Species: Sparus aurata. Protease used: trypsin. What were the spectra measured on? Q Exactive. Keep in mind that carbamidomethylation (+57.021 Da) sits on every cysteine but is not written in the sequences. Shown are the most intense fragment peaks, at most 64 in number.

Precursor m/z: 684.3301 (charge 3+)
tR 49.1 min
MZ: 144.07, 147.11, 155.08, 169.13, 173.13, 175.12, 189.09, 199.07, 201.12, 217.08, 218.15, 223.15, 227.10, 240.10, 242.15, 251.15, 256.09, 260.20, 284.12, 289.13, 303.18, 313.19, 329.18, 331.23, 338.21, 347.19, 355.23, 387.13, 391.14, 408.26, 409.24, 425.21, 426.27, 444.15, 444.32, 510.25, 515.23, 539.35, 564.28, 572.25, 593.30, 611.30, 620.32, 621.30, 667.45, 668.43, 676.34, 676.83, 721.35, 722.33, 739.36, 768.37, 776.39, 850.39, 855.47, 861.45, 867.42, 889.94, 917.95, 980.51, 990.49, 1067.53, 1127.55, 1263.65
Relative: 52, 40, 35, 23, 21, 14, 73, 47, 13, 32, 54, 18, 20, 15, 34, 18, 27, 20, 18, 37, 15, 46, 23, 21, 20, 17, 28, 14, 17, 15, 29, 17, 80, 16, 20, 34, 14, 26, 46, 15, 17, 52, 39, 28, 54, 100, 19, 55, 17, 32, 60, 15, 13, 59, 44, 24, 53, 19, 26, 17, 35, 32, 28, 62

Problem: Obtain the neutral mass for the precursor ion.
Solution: First m/z − 1.00728, then × 3: 2049.968 Da.

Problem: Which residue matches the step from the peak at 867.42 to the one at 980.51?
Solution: For a gap of 113.09, the match is leucine or isoleucine (L/I), with residue mass 113.08.

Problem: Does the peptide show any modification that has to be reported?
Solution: Negative.

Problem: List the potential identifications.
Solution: DTGPECKPVSLQQTYEAK
Confidence in the match: 0.99

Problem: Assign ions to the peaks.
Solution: 189.09 a2, 1263.65 y11, 739.36 y6, 850.39 y7-NH3, 218.15 y2, 867.42 y7, 611.30 y5, 199.07 b2-H2O, 147.11 y1, 289.13 internal CK, 155.08 internal GP, 510.25 y4, 242.15 internal LQ, 1067.53 y9, 217.08 b2, 722.33 y6-NH3, 256.09 b3-H2O, 917.95 y16++, 329.18 y3-H2O, 227.10 internal PE, 284.12 internal GPE, 425.21 y7-H2O++, 347.19 y3, 980.51 y8, 721.35 y6-H2O, 593.30 y5-H2O, 444.15 internal GPEC, 387.13 internal PEC, 515.23 internal PECK, 201.12 y2-NH3, 776.39 y13++

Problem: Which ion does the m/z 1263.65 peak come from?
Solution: The identity of the m/z 1263.65 peak is y11: the last 11 residues (PVSLQQTYEAK), charge 1+.

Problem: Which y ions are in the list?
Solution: y1, y2, y3, y4, y5, y6, y7, y8, y9, y11, y13 and y16.